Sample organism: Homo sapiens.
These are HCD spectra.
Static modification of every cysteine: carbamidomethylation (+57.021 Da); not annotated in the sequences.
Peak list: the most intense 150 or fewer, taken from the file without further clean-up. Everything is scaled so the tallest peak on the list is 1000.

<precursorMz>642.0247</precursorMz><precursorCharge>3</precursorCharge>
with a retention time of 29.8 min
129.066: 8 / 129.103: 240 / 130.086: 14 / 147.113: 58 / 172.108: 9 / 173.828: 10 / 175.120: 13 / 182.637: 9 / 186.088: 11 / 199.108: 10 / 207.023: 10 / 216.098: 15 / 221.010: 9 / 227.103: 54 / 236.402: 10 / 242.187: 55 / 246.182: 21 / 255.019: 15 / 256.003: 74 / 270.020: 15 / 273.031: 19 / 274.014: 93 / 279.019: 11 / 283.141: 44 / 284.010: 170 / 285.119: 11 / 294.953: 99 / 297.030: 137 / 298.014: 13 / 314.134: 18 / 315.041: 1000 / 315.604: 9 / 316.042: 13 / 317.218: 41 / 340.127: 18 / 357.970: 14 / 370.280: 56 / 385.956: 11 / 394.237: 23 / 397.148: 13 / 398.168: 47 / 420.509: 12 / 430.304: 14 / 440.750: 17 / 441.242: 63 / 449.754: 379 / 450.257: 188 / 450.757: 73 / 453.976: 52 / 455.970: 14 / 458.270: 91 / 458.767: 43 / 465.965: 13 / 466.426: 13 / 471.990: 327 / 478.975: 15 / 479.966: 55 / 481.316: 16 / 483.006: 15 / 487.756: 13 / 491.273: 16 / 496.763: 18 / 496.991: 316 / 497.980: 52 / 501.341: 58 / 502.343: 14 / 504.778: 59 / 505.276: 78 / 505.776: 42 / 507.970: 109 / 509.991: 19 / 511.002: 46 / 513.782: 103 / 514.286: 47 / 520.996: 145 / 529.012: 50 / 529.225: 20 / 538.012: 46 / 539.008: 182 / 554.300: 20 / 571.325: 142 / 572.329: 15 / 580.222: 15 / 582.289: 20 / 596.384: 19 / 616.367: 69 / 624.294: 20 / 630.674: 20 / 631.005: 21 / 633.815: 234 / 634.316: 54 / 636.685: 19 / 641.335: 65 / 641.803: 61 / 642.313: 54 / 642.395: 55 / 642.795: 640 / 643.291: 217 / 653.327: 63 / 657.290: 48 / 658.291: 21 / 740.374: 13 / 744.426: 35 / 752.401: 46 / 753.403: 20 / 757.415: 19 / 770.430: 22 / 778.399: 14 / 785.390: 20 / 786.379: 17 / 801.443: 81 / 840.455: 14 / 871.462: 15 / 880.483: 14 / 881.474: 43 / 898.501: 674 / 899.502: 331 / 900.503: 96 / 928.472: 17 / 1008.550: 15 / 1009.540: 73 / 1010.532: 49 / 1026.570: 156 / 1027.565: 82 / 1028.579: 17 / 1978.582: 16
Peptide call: KLKPESSQQPGQDALAVK
P(correct): 99%
Mods: none; Molecular formula: C83H142N24O28; Precursor mass error: +5.1 ppm; Matched intensity: 38%; Protein: E3 SUMO-protein ligase ZBED1 (ZBED1, O96006); Position in protein: 96-113; Organism: Homo sapiens; Order not fixed by the main ion series: K1-L2, P4-E5, S6-Q8
Fragment assignments:
  129.103 y1-H2O
  130.086 y1-NH3
  147.113 y1
  242.187 b2
  246.182 y2
  283.141 internal QPG
  314.134 internal PES
  317.218 y3
  370.280 b3
  398.168 internal PGQD
  430.304 y4
  440.750 b8-H2O²⁺
  441.242 b8-NH3²⁺
  449.754 b8²⁺
  450.257 b8²⁺ iso1
  450.757 b8²⁺ iso2
  501.341 y5
  502.343 y5 iso1
  504.778 b9-H2O²⁺
  505.276 b9-NH3²⁺
  505.776 b9-NH3²⁺ iso1
  513.782 b9²⁺
  514.286 b9²⁺ iso1
  529.225 internal PESSQ
  582.289 internal PGQDAL
  596.384 b5
  616.367 y6
  744.426 y7
  801.443 y8
  880.483 b8-H2O
  881.474 b8-NH3
  898.501 b8
  899.502 b8 iso1
  900.503 b8 iso2
  1008.550 b9-H2O
  1009.540 b9-NH3
  1026.570 b9
  1027.565 b9 iso1